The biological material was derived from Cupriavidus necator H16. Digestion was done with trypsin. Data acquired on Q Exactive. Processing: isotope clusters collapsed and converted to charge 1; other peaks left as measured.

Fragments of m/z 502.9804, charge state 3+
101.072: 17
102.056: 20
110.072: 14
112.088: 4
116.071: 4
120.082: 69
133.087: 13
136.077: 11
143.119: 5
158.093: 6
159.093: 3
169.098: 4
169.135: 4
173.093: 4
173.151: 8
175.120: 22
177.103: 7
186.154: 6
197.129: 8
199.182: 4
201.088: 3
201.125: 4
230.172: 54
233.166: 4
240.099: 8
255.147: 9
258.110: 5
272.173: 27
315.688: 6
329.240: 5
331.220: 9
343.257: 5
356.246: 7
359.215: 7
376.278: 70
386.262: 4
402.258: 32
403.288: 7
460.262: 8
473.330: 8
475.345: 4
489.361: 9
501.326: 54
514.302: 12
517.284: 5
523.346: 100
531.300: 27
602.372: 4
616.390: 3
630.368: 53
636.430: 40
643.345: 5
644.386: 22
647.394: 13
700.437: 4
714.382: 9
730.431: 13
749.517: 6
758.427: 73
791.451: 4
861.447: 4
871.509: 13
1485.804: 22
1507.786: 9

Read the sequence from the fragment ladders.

In neutral form, the 3+ precursor at m/z 502.9804 has a mass of 1505.919 Da.

y ions in order from the C-terminus, measured from water plus a proton (19.018):
y1 376.278: +357.260 = K(+229.16)
y2 523.346: +147.068 = F
y3 636.430: +113.084 = L/I
y4 749.517: +113.087 = L/I
MH+ exceeds the last y ion by 757.41, corresponding to an unassigned stretch

b series, N-terminal end first, starting from the mass of a proton (1.007):
b1 331.220: +330.213 = T with the terminal +229.16
b2 402.258: +71.038 = A
b3 501.326: +99.068 = V
b4 630.368: +129.042 = E
b5 758.427: +128.059 = Q
b6 871.509: +113.082 = L/I
Interval from the last b ion to the full peptide (MH+ less H2O): 617.41 = an unassigned stretch

The peptide (+229.16)-TAVEQIIFK(+229.16) is the match, with a theoretical mass of 1505.922 Da. Note that the steps do not separate L from I.

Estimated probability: 99%
Ions assigned: imm. Q = 101.07, imm. E = 102.06, imm. F = 120.08, tag ion = 230.17, int(EQ-H2O) = 240.10, int(EQ) = 258.11, b1 = 331.22, y1 = 376.28, b2 = 402.26, a3 = 473.33, b3 = 501.33, y2 = 523.35, a4 = 602.37, b4 = 630.37, y3 = 636.43, a5 = 730.43, y4 = 749.52, b5 = 758.43, b6 = 871.51